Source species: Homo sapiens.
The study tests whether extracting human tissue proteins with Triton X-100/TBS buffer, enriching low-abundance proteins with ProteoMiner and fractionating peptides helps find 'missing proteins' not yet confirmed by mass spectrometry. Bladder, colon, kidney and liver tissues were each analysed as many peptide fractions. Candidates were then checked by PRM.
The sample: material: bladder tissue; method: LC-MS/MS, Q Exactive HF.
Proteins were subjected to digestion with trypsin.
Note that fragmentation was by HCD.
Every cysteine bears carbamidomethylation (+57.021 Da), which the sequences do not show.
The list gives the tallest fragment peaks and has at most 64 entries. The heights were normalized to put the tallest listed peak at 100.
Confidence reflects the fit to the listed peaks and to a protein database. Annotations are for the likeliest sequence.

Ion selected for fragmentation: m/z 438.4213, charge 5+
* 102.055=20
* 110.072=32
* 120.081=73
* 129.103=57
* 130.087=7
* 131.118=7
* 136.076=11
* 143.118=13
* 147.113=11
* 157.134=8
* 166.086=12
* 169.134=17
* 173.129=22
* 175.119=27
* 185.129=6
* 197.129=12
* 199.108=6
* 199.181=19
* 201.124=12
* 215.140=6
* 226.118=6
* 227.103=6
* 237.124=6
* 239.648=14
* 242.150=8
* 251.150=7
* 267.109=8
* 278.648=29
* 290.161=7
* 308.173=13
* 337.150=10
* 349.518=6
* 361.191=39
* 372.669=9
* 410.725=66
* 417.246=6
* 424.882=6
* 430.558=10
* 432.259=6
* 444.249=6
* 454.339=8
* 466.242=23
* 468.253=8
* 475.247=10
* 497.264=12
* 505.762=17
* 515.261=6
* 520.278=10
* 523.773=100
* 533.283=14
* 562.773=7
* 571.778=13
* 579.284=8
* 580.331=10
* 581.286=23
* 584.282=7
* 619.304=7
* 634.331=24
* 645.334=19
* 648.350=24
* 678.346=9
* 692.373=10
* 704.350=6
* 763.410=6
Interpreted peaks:
175.119	y1 +R
239.648	y3 2+ +FR
361.191	y5 2+ +NE
410.725	y6 2+ +V
475.247	y7 2+ +E
523.773	y8 2+ +P
349.518	y8 3+
581.286	y9 2+ +D
645.334	y10 2+ +K
430.558	y10 3+
468.253	y11 3+ +L
497.264	y12 3+ +S
308.173	b3 +GLH
584.282	b5 +EF
571.778	b10 2+
704.350	y5-NH3
466.242	y7-H2O 2+
515.261	y8-NH3 2+
290.161	b3-H2O
562.773	b10-H2O 2+
143.118	a2
173.129	SL-CO internal
199.108	PE-CO internal
201.124	SL internal
227.103	PE internal
251.150	LH internal
267.109	HE internal
444.249	DSLK internal
102.055	Imm-E
110.072	Imm-H
120.081	Imm-F
Candidates: {"GLHEFDSLKDPEVNEFRR": 0.99}
PTMs: none; Elemental formula: C96H146N28O31; Precursor mass error: -0.3 ppm; Backbone bonds with an ion: 12 of 17; Species: Homo sapiens; Order taken from the database: G1-H3, E4-F5, N14-E15, F16-R17